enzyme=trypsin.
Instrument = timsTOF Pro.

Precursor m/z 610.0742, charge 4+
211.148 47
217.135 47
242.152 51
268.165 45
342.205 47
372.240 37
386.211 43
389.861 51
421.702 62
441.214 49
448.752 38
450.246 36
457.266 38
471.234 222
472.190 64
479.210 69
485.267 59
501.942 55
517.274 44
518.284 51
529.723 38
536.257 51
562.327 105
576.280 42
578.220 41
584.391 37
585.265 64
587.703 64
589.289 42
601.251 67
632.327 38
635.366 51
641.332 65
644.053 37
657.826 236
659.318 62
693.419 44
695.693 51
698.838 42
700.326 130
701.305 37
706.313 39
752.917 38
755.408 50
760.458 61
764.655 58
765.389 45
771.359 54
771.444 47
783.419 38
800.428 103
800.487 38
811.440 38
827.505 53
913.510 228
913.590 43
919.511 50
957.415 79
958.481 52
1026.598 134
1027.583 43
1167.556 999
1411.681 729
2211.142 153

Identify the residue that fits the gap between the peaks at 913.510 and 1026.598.
Taking the difference yields 113.088, in agreement with leucine or isoleucine (L/I), residue mass 113.084.

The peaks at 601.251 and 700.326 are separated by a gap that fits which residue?
A residue mass of 99.068, that of valine (V), matches the observed gap of 99.075.

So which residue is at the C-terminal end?
The residue is arginine (R).

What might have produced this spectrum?
LLQEKFPGIPFPLDAAVEC[Carbamidomethyl]HR
Conf.: firm

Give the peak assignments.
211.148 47 unknown
217.135 47 unknown
242.152 51 int LQ
268.165 45 int PGI
342.205 47 unknown
372.240 37 unknown
386.211 43 unknown
389.861 51 y10(3+)
421.702 62 y7(2+)
441.214 49 unknown
448.752 38 b8-17(2+)
450.246 36 unknown
457.266 38 b8(2+)
471.234 222 y12(3+)
472.190 64 unknown
479.210 69 y8(2+)
485.267 59 unknown
501.942 55 unknown
517.274 44 unknown
518.284 51 unknown
529.723 38 unknown
536.257 51 unknown
562.327 105 b10(2+)
576.280 42 unknown
578.220 41 unknown
584.391 37 unknown
585.265 64 unknown
587.703 64 unknown
589.289 42 unknown
601.251 67 y4
632.327 38 unknown
635.366 51 unknown
641.332 65 int PFPLDA
644.053 37 unknown
657.826 236 y11(2+)
659.318 62 unknown
693.419 44 unknown
695.693 51 unknown
698.838 42 unknown
700.326 130 y5
701.305 37 unknown
706.313 39 unknown
752.917 38 unknown
755.408 50 unknown
760.458 61 unknown
764.655 58 unknown
765.389 45 unknown
771.359 54 y6
771.444 47 unknown
783.419 38 unknown
800.428 103 unknown
800.487 38 unknown
811.440 38 unknown
827.505 53 unknown
913.510 228 b8
913.590 43 unknown
919.511 50 unknown
957.415 79 y8
958.481 52 unknown
1026.598 134 b9
1027.583 43 unknown
1167.556 999 y10
1411.681 729 y12
2211.142 153 y19

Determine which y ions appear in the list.
y4, y5, y6, y7, y8, y10, y11, y12 and y19.

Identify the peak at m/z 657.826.
The ion y11(2+) gives the peak at m/z 657.826; it corresponds to the last 11 residues (FPLDAAVECHR), charge 2+.

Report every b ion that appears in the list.
b8, b9 and b10.